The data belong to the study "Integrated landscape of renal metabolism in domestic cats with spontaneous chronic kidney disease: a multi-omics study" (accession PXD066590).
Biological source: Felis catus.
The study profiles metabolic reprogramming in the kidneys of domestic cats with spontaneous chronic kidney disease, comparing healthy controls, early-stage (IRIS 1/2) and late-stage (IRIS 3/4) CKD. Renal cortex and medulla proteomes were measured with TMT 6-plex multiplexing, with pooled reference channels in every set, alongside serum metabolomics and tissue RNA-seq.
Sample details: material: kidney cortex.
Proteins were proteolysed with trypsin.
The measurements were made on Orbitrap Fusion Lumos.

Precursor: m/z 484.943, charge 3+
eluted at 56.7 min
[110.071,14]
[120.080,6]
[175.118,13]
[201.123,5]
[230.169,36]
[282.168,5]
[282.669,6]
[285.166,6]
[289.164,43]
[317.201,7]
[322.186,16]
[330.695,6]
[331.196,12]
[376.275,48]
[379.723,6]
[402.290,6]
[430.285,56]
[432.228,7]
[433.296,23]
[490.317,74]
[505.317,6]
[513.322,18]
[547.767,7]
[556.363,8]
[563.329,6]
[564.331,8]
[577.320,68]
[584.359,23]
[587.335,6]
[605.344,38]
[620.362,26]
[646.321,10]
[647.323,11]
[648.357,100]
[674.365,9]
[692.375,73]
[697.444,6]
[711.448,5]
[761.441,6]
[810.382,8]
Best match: (+229.16)-SIM(+15.99)ALSDGGK(+229.16), 99%
Modified residues: a TMT 6/10/11-plex tag on the N-terminus, oxidation on M3 and a TMT 6/10/11-plex tag on K10; Chemical formula: C56[13C]8H111N13[15N]2O20S; Matched intensity: 75%; Backbone bonds with an ion: 9 of 9; Precursor neutral mass: 1451.807 Da; Order taken from the database: none
Ion assignments:
ion	m/z
y1 +K(+229.16)	376.275
y2 +G	433.296
y3 +G	490.317
y4 +D	605.344
y5 +S	692.375
b1 +(+229.16)-S	317.201
b2 +I	430.285
b3 +M(+15.99)	577.320
b4 +A	648.357
b5 +L	761.441
y4-H2O	587.335
y5-H2O	674.365
b3-CH4SO	513.322
b4-CH4SO	584.359
b5-CH4SO	697.444
a2	402.290
a4	620.362
int LS	201.123
intact tag	230.169